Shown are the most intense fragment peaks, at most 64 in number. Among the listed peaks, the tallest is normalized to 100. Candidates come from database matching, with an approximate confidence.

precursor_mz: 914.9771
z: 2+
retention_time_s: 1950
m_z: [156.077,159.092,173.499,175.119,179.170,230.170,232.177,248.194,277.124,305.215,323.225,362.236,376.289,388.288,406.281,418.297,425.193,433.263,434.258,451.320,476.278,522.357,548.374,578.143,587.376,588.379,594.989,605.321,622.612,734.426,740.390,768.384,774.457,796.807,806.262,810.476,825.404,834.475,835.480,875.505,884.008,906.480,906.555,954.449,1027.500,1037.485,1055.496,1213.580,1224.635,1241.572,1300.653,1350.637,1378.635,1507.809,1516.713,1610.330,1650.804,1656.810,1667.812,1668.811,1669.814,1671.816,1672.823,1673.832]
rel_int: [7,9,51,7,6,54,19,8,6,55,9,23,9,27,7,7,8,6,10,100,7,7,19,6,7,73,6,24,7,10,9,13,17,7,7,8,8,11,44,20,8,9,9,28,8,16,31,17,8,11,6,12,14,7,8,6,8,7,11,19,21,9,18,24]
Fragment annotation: 451.320 is y1; 588.379 is y2; 774.457 is y3; 875.505 is y4; 1224.635 is y7; 362.236 is b1; 476.278 is b3; 605.321 is b4; 768.384 is b5; 825.404 is b6; 954.449 is b7; 1055.496 is b8; 1241.572 is b9; 1378.635 is b10; 1037.485 is b8-18; 740.390 is a5; 1027.500 is a8; 1213.580 is a9; 1350.637 is a10; 425.193 is internal-TWH; 159.092 is imm. W; 305.215 is whole tag
Proposed sequence: [TMTpro]-GGGEYGETWHK[TMTpro]
Confidence: 99%
Modifications: a TMTpro tag on the N-terminus and a TMTpro tag on K11
Monoisotopic mass: 1827.9401 Da
Protein match: Prolyl endopeptidase (Prep, O70196)

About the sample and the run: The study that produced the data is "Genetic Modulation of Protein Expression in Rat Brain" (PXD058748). The material is from Rattus norvegicus. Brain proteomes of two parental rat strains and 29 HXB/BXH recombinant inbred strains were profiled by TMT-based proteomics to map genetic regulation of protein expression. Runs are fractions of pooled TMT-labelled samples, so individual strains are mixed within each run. The sample: material: whole brain. The peptides result from digestion with trypsin. Mass spectrometer: Orbitrap Fusion. Fragmentation method: HCD.